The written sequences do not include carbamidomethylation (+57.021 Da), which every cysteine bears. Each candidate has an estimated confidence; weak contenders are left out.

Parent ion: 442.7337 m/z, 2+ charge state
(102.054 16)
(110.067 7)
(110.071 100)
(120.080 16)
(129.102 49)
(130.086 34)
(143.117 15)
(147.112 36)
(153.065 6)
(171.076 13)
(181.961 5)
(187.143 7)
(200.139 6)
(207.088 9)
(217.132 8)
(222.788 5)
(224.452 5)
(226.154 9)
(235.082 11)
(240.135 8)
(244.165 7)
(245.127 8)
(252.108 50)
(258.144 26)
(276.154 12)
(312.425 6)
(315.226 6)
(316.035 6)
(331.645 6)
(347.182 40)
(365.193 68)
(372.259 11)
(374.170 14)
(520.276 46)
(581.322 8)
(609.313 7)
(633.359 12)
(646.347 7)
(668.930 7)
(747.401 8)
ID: HNIPFEK
Assignment confidence: 0.99
Could also be: none close
Molecular formula: C41H61N11O11
Matched intensity: 79%
Bonds covered: 5 of 6
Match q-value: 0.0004
Organism: Flavobacterium johnsoniae
Order not fixed by the main ion series: P4-F5
Fragment matches: 110.07: imm(H); 365.19: b3; 252.11: b2; 129.10: y1-H2O; 520.28: y4; 347.18: b3-H2O; 147.11: y1; 130.09: y1-NH3; 258.14: y2-H2O; 102.05: imm(E); 120.08: imm(F); 374.17: int. PFE; 633.36: y5; 276.15: y2; 235.08: b2-NH3; 217.13: int. PF-CO; 245.13: int. PF; 581.32: a5; 747.40: y6; 609.31: b5

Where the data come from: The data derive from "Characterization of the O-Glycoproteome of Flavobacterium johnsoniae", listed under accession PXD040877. Biological source: Flavobacterium johnsoniae UW101. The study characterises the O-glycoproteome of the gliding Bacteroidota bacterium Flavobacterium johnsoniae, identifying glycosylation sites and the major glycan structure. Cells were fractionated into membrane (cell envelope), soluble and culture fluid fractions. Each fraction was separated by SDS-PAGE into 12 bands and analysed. Conditions of this sample: strain: UW101; extract: SDS-PAGE gel bands, trypsin digest. Proteins were proteolysed with trypsin. Recorded on Orbitrap Fusion Lumos.